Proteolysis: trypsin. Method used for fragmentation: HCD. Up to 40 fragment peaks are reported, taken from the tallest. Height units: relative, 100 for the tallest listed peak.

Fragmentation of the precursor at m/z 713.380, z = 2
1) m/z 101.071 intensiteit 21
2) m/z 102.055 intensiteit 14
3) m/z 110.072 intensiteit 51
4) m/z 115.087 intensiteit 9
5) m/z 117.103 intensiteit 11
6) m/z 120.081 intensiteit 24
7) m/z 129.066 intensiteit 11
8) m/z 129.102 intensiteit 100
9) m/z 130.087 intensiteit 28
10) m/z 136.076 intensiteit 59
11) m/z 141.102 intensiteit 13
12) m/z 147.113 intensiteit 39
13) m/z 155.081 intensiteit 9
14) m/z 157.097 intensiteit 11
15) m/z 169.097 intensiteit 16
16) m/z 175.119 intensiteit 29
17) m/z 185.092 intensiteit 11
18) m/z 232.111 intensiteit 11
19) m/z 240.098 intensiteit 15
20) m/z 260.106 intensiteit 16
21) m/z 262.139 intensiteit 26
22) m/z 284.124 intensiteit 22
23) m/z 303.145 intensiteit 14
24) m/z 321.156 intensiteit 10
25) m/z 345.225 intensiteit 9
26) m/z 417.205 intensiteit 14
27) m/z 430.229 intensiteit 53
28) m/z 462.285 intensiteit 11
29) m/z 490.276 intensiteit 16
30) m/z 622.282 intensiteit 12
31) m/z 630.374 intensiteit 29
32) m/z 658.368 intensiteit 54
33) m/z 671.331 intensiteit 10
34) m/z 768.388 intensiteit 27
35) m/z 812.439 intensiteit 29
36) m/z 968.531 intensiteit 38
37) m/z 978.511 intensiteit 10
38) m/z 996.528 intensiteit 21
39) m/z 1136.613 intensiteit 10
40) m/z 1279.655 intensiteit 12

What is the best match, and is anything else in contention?
YRGLPAPGPSPADK, very strong

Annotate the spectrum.
129.102 y1-H2O; 130.087 y1-NH3; 136.076 imm. Y; 141.102 int(PA-CO); 147.113 y1; 155.081 int(PG); 157.097 int(PS-CO); 169.097 int(PA); 185.092 int(PS); 262.139 y2; 284.124 int(PAD); 303.145 b2-NH3; 430.229 y4; 462.285 a4; 490.276 b4; 630.374 a6; 658.368 b6; 671.331 y7; 768.388 y8; 812.439 b8; 968.531 a10; 978.511 b10-H2O; 996.528 b10; 1279.655 b13

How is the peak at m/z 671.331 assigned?
m/z: 671.331 | Ion: y7 | Description: the last 7 residues (GPSPADK), charge 1+